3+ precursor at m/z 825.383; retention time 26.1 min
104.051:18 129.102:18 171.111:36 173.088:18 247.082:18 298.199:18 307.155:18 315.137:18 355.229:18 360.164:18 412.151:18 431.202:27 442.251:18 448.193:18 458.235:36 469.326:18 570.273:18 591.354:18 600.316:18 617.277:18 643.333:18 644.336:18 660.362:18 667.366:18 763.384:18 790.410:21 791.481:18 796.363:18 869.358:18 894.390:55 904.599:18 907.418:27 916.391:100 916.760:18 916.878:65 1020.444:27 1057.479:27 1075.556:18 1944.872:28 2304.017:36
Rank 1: AVMDLLGSEMQNKYSEGYPGER - probable, 90%
Modifications: none
Formula: C105H164N28O37S2
Calculated monoisotopic mass: 2473.1254 Da
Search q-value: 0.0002
Order not shown by the fragments: A1-V2, M3-L5, G7-Y14, S15-Y18, P19-R22
Peak assignments:
104.051,M immonium
171.111,b2
458.235,y4
894.390,y8
916.391,y16++
1944.872,y17
2304.017,y20

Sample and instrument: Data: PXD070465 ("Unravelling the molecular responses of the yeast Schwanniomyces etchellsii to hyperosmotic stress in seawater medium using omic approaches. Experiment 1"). Conditions of this sample: organism: Schwanniomyces etchellsii; strain: CECT 11406; material: yeast cells. The proteins underwent trypsin digestion. MS instrument: TripleTOF 6600+.